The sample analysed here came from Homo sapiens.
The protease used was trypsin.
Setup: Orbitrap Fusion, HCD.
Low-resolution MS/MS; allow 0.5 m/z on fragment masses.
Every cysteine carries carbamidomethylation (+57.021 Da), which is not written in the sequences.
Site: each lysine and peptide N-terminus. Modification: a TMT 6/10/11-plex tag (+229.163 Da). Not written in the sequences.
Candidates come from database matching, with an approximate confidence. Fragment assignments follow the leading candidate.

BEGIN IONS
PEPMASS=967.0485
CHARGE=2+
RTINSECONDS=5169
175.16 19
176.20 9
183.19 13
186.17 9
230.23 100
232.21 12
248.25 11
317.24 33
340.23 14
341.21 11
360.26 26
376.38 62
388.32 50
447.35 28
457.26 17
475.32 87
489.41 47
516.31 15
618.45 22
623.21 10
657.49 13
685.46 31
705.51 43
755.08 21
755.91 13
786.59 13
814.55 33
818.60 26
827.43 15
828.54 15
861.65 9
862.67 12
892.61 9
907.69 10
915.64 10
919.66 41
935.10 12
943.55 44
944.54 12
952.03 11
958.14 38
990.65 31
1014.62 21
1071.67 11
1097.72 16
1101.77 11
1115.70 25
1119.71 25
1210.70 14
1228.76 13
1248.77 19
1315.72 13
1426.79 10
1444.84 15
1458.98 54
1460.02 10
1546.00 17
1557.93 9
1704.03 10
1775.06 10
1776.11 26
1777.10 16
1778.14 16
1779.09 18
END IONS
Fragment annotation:
376.38  y1
489.41  y2
618.45  y3
705.51  y4
818.60  y5
919.66  y6
990.65  y7
1119.71  y8
1248.77  y9
1458.98  y11
1546.00  y12
317.24  b1
388.32  b2
475.32  b3
685.46  b5
814.55  b6
943.55  b7
1014.62  b8
1115.70  b9
1228.76  b10
1315.72  b11
1444.84  b12
1557.93  b13
1101.77  y8-H2O
457.26  b3-H2O
1097.72  b9-H2O
1210.70  b10-H2O
1426.79  b12-H2O
360.26  a2
447.35  a3
657.49  a5
786.59  a6
958.14  prec-H2O++
944.54  b7 iso1
1460.02  y11 iso1
Peptide matches:
- SASPLEEATLSELK, probability 99%
Modifications: only the fixed ones
Mass error: +0.2 ppm
Matched intensity: 67%
Backbone bonds with an ion: 12 of 13